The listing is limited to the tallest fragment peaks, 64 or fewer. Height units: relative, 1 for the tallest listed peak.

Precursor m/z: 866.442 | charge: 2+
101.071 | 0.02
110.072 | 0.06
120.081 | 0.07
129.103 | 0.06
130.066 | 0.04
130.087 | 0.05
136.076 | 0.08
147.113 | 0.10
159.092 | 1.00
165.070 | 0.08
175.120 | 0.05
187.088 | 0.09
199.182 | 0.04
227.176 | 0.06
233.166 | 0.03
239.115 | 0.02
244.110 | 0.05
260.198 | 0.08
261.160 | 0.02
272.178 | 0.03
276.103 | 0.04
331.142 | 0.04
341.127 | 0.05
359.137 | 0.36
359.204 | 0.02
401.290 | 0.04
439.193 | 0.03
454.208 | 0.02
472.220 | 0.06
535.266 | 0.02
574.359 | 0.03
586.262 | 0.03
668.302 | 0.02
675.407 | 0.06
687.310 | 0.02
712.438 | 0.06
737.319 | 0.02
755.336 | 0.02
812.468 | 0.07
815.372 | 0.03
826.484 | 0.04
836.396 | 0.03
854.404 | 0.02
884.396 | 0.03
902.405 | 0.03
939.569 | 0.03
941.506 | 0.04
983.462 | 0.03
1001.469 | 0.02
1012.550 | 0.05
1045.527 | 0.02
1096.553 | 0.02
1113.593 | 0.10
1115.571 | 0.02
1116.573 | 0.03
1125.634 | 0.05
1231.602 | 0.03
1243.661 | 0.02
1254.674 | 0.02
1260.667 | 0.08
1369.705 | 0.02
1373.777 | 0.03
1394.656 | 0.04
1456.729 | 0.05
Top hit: DGWLFTAEHTQSVLK (prob. 99%)
Modified residues: none
Chemical formula: C79H118N20O24
Theoretical neutral mass: 1730.8628 Da
Share of listed intensity explained: 66%
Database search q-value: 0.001
Observed mass: 1730.869 Da
Peaks accounted for: Q immonium 101.071; H immonium 110.072; F immonium 120.081; y1-H2O 129.103; y1-NH3 130.087; y1 147.113; W immonium 159.092; internal LF-CO 233.166; internal HT 239.115; internal GW 244.110; y2 260.198; internal LF 261.160; a3 331.142; b3-H2O 341.127; b3 359.137; internal TAEH 439.193; b4-H2O 454.208; b4 472.220; y5 574.359; y6 675.407; b12^2 687.310; y7 812.468; b8-H2O 902.405; y8 941.506; y9 1012.550; y10 1113.593; y11 1260.667

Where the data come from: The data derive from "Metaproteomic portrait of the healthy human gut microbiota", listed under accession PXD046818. Experimental condition: organism: human gut metagenome; material: feces; clinical group: healthy. The protease here was trypsin. The peptide ions were fragmented by HCD; the mass spectrometer was orbitrap.